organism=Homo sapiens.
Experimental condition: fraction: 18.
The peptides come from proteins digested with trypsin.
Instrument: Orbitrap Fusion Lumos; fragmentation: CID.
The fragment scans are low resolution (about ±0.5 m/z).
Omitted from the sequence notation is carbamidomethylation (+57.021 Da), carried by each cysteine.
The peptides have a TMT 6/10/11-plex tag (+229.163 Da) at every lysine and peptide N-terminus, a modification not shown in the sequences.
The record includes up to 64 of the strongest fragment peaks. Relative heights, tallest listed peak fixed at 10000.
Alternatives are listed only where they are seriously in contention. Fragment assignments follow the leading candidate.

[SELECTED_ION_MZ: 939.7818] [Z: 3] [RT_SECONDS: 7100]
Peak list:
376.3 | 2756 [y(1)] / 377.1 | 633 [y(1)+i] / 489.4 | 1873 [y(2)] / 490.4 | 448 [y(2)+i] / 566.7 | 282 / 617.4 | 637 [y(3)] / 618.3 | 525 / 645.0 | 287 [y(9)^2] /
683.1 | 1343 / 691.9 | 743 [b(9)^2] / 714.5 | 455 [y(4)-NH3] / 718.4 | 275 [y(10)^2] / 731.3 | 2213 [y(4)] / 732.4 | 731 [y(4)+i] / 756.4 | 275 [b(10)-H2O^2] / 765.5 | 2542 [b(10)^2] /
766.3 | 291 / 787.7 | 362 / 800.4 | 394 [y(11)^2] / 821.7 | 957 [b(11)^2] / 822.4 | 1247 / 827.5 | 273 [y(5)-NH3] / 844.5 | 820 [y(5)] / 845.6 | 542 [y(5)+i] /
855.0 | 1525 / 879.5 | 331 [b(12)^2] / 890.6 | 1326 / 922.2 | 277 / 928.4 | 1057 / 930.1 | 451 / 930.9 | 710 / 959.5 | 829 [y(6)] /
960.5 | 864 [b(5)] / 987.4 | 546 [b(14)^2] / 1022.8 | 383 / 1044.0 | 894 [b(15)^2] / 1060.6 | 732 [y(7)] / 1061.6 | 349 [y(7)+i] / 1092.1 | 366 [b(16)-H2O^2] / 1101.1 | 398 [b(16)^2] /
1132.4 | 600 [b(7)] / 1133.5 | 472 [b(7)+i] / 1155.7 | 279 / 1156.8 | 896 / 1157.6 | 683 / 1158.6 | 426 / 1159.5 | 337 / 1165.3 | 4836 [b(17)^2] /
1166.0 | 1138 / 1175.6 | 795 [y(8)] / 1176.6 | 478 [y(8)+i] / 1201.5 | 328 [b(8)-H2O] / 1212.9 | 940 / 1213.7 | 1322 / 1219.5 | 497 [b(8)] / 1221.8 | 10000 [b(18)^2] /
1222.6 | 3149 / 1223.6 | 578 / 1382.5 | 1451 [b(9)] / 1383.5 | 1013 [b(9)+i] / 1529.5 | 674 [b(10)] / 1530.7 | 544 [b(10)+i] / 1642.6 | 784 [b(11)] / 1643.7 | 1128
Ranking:
1) EYDCYGDSYFIDTDLNQLK, very high, 99%
Modifications: only the fixed ones | Calculated monoisotopic mass: 2816.3257 Da | Intensity explained: 68% | Bonds covered: 13 of 18 | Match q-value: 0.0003 | Protein match: DNA ligase 4 (LIG4, P49917) | Location: 757-775 | Organism: Homo sapiens